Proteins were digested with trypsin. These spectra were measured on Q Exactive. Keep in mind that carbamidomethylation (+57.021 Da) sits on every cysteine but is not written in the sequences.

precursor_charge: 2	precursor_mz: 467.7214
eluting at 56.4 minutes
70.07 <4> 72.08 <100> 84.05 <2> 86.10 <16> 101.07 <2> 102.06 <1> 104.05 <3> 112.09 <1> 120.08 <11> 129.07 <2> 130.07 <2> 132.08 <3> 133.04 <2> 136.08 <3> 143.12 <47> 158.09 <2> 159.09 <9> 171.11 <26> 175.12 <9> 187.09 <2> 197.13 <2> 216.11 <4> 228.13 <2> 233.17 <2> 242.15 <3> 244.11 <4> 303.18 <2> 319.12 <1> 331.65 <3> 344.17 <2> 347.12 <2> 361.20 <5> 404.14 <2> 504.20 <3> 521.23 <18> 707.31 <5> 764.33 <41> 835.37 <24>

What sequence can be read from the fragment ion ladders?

The precursor at m/z 467.7214, charge 2+, has a neutral mass of 933.428 Da.

y series | from C-terminus | start H2O + H+ (19.018):
y1 175.12: +156.10 = R
y2 361.20: +186.08 = W
y3 521.23: +160.03 = C(+57.02)
y4 707.31: +186.08 = W
y5 764.33: +57.02 = G
y6 835.37: +71.04 = A
Intact peptide (MH+) less the final y ion: 99.07 = V

b ions in order from the N-terminus, measured from a proton (1.007):
b2 171.11: +170.10 = tentatively A + V, or G + L/I, order unknown
b3 228.13: +57.02 = G

For the matched peptide, VAGWCWR, the calculated mass is 933.428 Da.

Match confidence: 99%
Peak annotations:
mz,ion
72.08,V immonium
143.12,a2
764.33,y5
171.11,b2
835.37,y6
521.23,y3
175.12,y1
159.09,W immonium
361.20,y2
707.31,y4
244.11,internal GW
216.11,internal GW-CO
504.20,y3-NH3
101.07,internal AG-CO
133.04,C(cam) immonium
158.09,y1-NH3
404.14,internal GWC
228.13,b3
344.17,y2-NH3
129.07,internal AG
347.12,internal WC
319.12,internal WC-CO
112.09,R-NH3 immonium